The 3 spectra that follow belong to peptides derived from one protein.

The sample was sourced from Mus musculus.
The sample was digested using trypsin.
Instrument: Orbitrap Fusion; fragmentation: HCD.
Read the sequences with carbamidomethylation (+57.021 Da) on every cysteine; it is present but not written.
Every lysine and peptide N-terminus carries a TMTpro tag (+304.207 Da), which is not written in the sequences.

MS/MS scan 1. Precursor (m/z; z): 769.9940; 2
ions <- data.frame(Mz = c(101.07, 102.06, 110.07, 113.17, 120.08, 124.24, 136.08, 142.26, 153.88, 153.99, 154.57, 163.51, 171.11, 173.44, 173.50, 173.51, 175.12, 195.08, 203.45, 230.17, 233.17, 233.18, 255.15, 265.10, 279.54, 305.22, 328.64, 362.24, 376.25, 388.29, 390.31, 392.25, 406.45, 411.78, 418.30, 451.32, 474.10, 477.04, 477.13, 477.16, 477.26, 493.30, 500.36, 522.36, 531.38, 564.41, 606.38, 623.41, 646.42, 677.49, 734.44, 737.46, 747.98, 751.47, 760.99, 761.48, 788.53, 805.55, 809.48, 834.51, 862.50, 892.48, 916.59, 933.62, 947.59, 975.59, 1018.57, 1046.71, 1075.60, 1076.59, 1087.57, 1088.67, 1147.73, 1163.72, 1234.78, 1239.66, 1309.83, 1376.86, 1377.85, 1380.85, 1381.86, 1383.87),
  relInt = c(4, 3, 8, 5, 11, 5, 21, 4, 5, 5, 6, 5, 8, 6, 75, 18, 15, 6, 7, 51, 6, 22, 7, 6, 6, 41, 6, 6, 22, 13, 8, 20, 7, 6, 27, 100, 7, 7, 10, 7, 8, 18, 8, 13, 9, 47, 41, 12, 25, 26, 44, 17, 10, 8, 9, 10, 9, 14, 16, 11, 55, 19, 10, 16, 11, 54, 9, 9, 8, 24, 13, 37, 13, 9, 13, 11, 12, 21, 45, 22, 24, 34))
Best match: STLQQLLK
Conf.: 0.99
Explained peaks: 101.07 [Q immonium] | 305.22 [cleaved tag] | 392.25 [b1] | 451.32 [y1] | 493.30 [b2] | 564.41 [y2] | 606.38 [b3] | 677.49 [y3] | 734.44 [b4] | 760.99 [precursor-H2O++] | 761.48 [precursor-NH3++] | 788.53 [y4-NH3] | 805.55 [y4] | 834.51 [a5] | 862.50 [b5] | 916.59 [y5-NH3] | 933.62 [y5] | 947.59 [a6] | 975.59 [b6] | 1046.71 [y6] | 1088.67 [b7]

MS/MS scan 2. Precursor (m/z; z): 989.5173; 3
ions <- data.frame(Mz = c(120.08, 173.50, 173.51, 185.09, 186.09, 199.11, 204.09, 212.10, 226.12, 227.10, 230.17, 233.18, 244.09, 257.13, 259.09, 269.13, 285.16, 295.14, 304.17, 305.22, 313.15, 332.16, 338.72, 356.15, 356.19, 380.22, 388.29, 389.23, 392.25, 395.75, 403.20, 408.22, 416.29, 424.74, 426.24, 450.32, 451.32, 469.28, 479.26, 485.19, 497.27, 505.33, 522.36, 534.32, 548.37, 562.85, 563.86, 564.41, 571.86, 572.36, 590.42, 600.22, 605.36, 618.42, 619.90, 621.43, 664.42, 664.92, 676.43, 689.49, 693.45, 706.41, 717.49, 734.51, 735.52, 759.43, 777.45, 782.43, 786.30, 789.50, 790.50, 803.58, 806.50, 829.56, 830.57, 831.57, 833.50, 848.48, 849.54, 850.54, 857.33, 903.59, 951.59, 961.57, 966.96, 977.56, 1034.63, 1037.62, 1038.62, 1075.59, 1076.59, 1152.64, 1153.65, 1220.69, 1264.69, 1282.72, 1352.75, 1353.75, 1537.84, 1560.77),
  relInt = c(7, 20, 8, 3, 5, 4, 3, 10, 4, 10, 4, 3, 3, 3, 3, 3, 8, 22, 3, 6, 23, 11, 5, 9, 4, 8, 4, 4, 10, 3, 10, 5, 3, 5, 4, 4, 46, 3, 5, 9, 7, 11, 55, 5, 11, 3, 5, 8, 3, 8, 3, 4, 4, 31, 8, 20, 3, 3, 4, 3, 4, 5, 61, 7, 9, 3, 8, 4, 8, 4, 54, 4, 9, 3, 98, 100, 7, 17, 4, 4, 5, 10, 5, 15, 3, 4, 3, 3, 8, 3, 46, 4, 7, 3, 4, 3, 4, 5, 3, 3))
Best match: SAAATAALDPEEEWDAMLPELK
Conf.: 0.99
Explained peaks: 305.22 [cleaved tag] | 356.15 [int PEE] | 392.25 [b1] | 395.75 [y4++] | 451.32 [y1] | 485.19 [int PEEE] | 534.32 [b3] | 564.41 [y2] | 605.36 [b4] | 693.45 [y3] | 706.41 [b5] | 759.43 [b6-H2O] | 777.45 [b6] | 786.30 [int PEEEWD] | 790.50 [y4] | 848.48 [b7] | 903.59 [y5] | 961.57 [b8] | 1034.63 [y6] | 1076.59 [b9] | 1220.69 [y8] | 1560.77 [b13]

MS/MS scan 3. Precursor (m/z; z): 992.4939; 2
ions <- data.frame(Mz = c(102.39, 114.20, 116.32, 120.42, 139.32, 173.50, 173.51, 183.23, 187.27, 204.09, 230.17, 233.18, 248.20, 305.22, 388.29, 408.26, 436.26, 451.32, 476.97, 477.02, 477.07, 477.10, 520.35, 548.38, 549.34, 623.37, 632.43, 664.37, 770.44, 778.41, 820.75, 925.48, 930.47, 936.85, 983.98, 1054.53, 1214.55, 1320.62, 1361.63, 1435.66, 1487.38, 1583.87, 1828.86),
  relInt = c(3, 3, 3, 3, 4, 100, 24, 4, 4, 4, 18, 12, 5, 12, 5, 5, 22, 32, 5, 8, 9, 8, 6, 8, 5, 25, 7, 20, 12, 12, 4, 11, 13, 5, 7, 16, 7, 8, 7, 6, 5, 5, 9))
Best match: MLDNFECFGDK
Conf.: 0.99
Explained peaks: 305.22 [cleaved tag] | 408.26 [a1] | 436.26 [b1] | 451.32 [y1] | 549.34 [b2] | 623.37 [y3] | 664.37 [b3] | 770.44 [y4] | 778.41 [b4] | 925.48 [b5] | 930.47 [y5] | 983.98 [precursor-NH3++] | 1054.53 [b6] | 1214.55 [b7] | 1320.62 [y8] | 1361.63 [b8] | 1435.66 [y9]

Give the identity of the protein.
Condensin complex subunit 1 (Ncapd2, Q8K2Z4).

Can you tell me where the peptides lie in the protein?
SAAATAALDPEEEWDAMLPELK (466-487), STLQQLLK (488-495), MLDNFECFGDK (1233-1243).

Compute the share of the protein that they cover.
41 of 1392 residues covered (3%).